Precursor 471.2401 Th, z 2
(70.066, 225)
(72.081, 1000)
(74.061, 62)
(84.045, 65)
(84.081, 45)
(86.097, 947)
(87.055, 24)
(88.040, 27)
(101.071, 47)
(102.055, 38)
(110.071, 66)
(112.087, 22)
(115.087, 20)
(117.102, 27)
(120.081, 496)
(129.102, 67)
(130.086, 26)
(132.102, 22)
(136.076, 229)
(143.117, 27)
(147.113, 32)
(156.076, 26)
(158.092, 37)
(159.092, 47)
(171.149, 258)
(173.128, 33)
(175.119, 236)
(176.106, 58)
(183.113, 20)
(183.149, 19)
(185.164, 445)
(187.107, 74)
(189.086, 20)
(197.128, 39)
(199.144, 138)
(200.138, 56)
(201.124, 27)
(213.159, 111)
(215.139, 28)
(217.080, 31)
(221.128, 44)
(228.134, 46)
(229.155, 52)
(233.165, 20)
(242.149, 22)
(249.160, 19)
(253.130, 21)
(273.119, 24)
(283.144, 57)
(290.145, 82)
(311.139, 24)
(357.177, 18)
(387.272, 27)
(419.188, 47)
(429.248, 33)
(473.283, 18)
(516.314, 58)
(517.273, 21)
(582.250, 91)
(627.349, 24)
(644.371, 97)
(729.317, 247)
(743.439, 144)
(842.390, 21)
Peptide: VIFYEDR - 95%
Chemical formula: C44H64N10O13
Calculated monoisotopic mass: 940.4654 Da
Error: +0.2 ppm
Share of listed intensity explained: 65%
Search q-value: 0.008
Order not fixed by the main ion series: V1-I2
Matched peaks: 72.081 [V immonium] | 84.045 [E-H2O immonium] | 86.097 [L/I immonium] | 88.040 [D immonium] | 102.055 [E immonium] | 112.087 [R-NH3 immonium] | 120.081 [F immonium] | 136.076 [Y immonium] | 158.092 [y1-NH3] | 175.119 [y1] | 185.164 [a2] | 213.159 [b2] | 273.119 [y2-NH3] | 283.144 [FY-CO internal] | 290.145 [y2] | 311.139 [FY internal] | 419.188 [y3] | 582.250 [y4] | 729.317 [y5]
Probably co-isolated: VVVQEIVR, charge 2, m/z 471.29; its peaks: 199.144 [b2] | 387.272 [y3] | 516.314 [y4] | 644.371 [y5] | 743.439 [y6]

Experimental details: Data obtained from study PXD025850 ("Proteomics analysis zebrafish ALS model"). Sample origin: Danio rerio. Larvae lysed, TCA/acetone precipitation, urea, DTT reduction, iodoacetamide alkylation, trypsin digestion, C18 ZipTip cleanup; Easy-nLC II nanoLC on C18 column coupled to Q Exactive, data-dependent top17, 140 min gradient. Conditions of this sample: material: whole larvae; time: 6 days post fertilization. Digestion enzyme: trypsin. Mass spectrometer used: Q Exactive.